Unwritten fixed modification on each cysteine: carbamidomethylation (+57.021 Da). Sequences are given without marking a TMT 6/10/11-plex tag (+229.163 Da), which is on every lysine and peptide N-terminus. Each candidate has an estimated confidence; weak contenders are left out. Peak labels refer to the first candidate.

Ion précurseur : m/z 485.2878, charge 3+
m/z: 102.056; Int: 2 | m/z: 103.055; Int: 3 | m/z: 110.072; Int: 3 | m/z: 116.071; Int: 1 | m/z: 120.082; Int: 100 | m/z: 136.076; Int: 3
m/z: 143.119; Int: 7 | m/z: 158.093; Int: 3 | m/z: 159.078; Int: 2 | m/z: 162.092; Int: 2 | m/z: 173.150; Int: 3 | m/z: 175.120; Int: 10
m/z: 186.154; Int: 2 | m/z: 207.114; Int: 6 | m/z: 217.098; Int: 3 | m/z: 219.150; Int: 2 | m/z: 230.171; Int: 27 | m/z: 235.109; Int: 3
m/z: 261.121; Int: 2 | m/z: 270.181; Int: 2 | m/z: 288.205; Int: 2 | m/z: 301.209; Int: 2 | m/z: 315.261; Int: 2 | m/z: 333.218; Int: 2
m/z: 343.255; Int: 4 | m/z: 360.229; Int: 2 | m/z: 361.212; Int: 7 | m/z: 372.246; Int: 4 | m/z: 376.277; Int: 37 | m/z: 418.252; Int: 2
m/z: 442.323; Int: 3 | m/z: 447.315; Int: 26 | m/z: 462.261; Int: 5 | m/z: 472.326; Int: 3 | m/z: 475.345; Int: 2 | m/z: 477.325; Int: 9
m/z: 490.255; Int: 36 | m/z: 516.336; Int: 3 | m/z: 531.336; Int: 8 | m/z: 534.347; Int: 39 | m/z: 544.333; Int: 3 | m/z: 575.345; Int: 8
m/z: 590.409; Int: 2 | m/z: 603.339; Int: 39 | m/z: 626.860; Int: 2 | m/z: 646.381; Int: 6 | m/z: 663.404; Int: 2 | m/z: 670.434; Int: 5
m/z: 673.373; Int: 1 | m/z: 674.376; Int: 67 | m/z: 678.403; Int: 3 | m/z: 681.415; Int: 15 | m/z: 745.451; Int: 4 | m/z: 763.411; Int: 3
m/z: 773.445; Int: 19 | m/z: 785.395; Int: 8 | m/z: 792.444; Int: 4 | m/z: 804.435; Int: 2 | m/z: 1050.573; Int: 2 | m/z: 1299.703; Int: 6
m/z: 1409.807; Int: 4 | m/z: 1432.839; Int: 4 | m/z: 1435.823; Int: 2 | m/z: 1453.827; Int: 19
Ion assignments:
mz,ion
102.056,Imm-E
120.082,Imm-F
159.078,internal SA
207.114,internal FS-CO
217.098,internal FS-H2O
230.171,intact tag
235.109,internal FS
333.218,a1
361.212,b1
376.277,y1
447.315,y2
462.261,a2
490.255,b2
516.336,y3-H2O
534.347,y3
575.345,a3
603.339,b3
646.381,a4
663.404,y4-H2O
674.376,b4
681.415,y4
745.451,a5
773.445,b5
Candidate: MEIAVFSAK - 99%
Elemental formula: C61[13C]8H114N12[15N]2O17S | Calculated monoisotopic mass: 1452.8416 Da | Mass error: -0.0 ppm | Intensity explained: 75% | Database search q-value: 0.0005 | Taxon: Cupriavidus necator | Measured neutral mass: 1452.842 Da | Order not shown by the fragments: none

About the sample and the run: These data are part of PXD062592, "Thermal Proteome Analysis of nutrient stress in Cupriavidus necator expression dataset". Species sampled: Cupriavidus necator H16. Sample details: strain: H16; material: cells. Protein digestion was performed with trypsin. The spectra were recorded on Q Exactive. Fragments with a clear isotope pattern were recalculated as singly charged ions.